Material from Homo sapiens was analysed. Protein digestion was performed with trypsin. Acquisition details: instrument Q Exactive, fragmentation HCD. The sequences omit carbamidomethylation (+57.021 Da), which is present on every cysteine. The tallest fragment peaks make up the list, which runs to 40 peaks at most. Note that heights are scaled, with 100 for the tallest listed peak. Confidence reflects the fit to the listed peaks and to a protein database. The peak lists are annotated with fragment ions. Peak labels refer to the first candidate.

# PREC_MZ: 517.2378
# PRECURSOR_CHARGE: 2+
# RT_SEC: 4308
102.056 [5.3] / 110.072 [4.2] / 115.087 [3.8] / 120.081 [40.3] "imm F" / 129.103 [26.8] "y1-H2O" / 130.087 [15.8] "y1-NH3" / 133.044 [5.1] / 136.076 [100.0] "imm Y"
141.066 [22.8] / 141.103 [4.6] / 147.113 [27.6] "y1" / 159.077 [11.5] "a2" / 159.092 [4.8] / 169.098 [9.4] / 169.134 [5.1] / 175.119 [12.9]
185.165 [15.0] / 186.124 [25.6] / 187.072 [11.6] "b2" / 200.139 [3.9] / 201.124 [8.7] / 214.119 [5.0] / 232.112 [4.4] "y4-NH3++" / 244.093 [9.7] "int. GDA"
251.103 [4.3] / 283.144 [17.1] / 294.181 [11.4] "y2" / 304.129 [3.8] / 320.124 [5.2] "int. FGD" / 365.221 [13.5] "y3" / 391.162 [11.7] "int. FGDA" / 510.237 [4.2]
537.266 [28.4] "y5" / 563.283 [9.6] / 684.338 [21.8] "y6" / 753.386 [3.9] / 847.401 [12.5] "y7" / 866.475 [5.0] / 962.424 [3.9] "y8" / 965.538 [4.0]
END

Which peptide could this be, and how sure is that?
ADYFGDAFK
P(correct): 99%

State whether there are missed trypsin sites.
Missed cleavages: none.

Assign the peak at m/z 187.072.
m/z 187.072 corresponds to b2, i.e. the first 2 residues (AD), charge 1+.

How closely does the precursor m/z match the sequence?
Referenced to the computed m/z of 517.2349, the error is +5.6 ppm.